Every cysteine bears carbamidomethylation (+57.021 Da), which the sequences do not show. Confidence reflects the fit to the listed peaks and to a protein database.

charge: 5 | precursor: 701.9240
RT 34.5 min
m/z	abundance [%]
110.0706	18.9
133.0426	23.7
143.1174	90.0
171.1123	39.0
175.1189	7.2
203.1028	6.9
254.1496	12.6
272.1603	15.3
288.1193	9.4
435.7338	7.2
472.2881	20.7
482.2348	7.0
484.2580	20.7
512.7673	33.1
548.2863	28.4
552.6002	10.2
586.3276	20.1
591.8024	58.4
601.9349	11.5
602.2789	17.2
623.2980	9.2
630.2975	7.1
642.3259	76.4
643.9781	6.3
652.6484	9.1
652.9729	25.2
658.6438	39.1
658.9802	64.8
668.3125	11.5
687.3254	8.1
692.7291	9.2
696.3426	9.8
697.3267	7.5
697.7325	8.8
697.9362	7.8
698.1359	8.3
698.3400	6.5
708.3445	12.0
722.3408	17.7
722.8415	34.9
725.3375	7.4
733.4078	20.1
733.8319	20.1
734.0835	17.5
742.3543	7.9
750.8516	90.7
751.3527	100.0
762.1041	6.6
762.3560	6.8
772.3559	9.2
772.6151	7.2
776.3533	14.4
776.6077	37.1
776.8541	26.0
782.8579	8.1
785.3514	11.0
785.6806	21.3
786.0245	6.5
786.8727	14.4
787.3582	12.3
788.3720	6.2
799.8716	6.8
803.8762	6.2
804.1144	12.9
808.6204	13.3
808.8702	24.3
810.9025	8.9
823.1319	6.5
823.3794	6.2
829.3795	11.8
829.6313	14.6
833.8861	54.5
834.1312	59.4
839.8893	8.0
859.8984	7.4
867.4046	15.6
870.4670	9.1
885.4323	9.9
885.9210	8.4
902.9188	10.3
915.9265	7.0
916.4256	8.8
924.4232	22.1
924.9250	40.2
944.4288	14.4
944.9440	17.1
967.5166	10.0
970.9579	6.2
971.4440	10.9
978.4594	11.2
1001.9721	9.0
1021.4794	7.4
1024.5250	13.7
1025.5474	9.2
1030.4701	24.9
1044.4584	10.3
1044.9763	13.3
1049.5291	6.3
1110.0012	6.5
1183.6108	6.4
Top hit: [+43.0058]-LTEGLHGFHVHEFGDNTAGCTSAGPHFNPLSR
Confidence in the match: 0.90
PTMs: carbamylation on the N-terminus; Formula: C152H221N47O48S; Calculated monoisotopic mass: 3504.6018 Da; Intensity explained: 34%; Bonds covered: 14 of 31; Protein match: Superoxide dismutase [Cu-Zn] (SOD1, P00441); Protein positions: 39-70; Precursor neutral mass: 3504.584 Da; Order taken from the database: L1-G4, L5-A18, L30-S31
Fragment assignments: 110.0706 immonium H | 133.0426 immonium C(cam) | 175.1189 y1 | 288.1193 internal TEG | 435.7338 y7 2+ | 472.2881 y4 | 484.2580 y8 2+ | 512.7673 y9 2+ | 548.2863 y10 2+ | 586.3276 y5 | 591.8024 y11 2+ | 642.3259 y12 2+ | 722.3408 y13 2+ | 733.4078 y6 | 750.8516 y14 2+ | 751.3527 y14 2+ 13C | 870.4670 y7 | 967.5166 y8 | 1021.4794 y28 3+ | 1024.5250 y9 | 1044.4584 b29 3+ | 1044.9763 y20-NH3 2+

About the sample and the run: Biological source: Homo sapiens. Fragmentation technique: HCD.